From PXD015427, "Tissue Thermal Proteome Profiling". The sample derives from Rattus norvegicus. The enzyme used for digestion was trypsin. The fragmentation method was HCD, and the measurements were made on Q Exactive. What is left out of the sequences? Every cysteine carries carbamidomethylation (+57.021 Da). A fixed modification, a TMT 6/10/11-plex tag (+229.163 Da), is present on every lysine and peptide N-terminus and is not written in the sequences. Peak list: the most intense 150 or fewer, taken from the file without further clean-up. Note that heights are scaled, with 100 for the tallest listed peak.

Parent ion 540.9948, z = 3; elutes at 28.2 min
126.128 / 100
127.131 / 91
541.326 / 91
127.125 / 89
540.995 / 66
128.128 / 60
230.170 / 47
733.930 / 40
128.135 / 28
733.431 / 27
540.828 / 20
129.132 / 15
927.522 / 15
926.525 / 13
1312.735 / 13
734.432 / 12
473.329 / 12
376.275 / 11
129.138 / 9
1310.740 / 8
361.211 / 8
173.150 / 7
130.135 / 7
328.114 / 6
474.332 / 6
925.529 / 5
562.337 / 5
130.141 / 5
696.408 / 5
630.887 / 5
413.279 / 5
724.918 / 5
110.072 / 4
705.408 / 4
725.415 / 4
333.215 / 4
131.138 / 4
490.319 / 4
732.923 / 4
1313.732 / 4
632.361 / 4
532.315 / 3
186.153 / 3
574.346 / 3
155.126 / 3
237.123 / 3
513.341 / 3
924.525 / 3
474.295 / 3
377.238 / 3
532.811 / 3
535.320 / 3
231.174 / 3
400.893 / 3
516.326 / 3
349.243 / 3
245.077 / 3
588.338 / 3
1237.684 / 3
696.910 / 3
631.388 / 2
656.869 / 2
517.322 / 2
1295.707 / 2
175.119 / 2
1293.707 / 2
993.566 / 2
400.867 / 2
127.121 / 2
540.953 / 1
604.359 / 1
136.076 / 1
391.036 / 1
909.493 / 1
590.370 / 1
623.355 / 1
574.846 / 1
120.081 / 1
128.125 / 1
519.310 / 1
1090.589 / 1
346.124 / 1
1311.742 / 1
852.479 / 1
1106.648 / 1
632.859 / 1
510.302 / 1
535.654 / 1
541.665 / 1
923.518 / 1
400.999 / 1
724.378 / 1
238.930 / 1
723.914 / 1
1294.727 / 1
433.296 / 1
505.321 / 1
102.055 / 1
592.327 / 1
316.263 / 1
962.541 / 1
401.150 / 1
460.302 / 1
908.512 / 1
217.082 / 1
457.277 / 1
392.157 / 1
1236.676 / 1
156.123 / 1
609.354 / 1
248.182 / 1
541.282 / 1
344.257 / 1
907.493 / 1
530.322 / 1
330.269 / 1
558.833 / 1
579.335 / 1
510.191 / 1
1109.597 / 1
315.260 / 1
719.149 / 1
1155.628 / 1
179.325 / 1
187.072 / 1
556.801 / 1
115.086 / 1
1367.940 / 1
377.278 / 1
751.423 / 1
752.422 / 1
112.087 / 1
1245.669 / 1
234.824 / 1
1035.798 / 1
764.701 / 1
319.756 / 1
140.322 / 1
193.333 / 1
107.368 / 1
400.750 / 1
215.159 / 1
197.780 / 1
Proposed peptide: MINNKGEK (prob. 90%)
Modified residues: only the fixed ones | Calculated mass: 1619.9637 Da | Precursor mass error: -0.7 ppm | Explained intensity: 67% | Bonds covered: 7 of 7 | Stretches of unproven order: none
Peak identities: [(102.055, "imm(E)"), (126.128, "reporter"), (127.121, "reporter"), (127.125, "reporter"), (127.131, "reporter"), (128.125, "reporter"), (128.128, "reporter"), (128.135, "reporter"), (129.132, "reporter"), (129.138, "reporter"), (130.135, "reporter"), (130.141, "reporter"), (131.138, "reporter"), (230.170, "cleaved tag"), (231.174, "cleaved tag iso1"), (333.215, "a1"), (361.211, "b1"), (376.275, "y1"), (377.278, "y1 iso1"), (460.302, "y4(2+)"), (474.295, "b2"), (505.321, "y2"), (517.322, "y5(2+)"), (530.322, "b5(2+)"), (535.320, "parent-17(3+)"), (535.654, "parent-17(3+) iso1"), (540.995, "parent(3+)"), (541.326, "parent(3+) iso1"), (541.665, "parent(3+) iso2"), (558.833, "b6(2+)"), (562.337, "y3"), (574.346, "y6(2+)"), (574.846, "y6(2+) iso1"), (588.338, "b3"), (623.355, "b7(2+)"), (630.887, "y7(2+)"), (631.388, "y7(2+) iso1")]